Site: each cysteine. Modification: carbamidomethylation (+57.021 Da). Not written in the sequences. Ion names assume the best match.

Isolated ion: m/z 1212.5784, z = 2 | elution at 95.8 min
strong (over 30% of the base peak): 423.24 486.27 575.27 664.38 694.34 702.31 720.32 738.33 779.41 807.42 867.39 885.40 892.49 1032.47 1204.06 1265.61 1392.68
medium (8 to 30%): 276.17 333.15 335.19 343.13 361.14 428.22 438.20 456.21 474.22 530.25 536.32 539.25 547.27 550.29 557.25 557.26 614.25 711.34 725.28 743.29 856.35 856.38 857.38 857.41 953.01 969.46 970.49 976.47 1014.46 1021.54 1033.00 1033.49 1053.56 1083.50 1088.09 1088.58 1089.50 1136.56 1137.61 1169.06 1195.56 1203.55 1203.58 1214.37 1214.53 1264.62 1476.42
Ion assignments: y2+ = 276.17, y3+ = 423.24, y4+ = 536.32, y5+ = 664.38, y6+ = 779.41, y7+ = 892.49, y8+ = 1021.54, y9+ = 1136.56, y10+ = 1264.62, y11+ = 1392.68, y19++ = 1169.06, b4+ = 361.14, b5+ = 474.22, b6+ = 575.27, b7+ = 738.33, b8+ = 885.40, b9+ = 1032.47, b4-H2O+ = 343.13, b5-H2O+ = 456.21, b6-H2O+ = 557.26, b7-H2O+ = 720.32, b8-H2O+ = 867.39, b9-H2O+ = 1014.46, a6+ = 547.27, a8+ = 857.41, p-H2O++ = 1203.58, p-NH3++ = 1204.06
Possible peptides:
1. SDGTLTYFFQQDELDQLFTR, probability 99%
Chemical formula: C109H158N26O37
Precursor error: +5.8 ppm
Bond coverage: 16 of 19
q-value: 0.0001
Measured neutral mass: 2423.142 Da
Residues the ladder does not order: D2-T4, T19-R20

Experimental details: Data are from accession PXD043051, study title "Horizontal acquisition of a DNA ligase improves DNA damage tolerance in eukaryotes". The sample was taken from Adineta vaga. Sample details: material: whole animal soluble protein extract. The proteins had been digested by trypsin. Instrument: timsTOF Pro.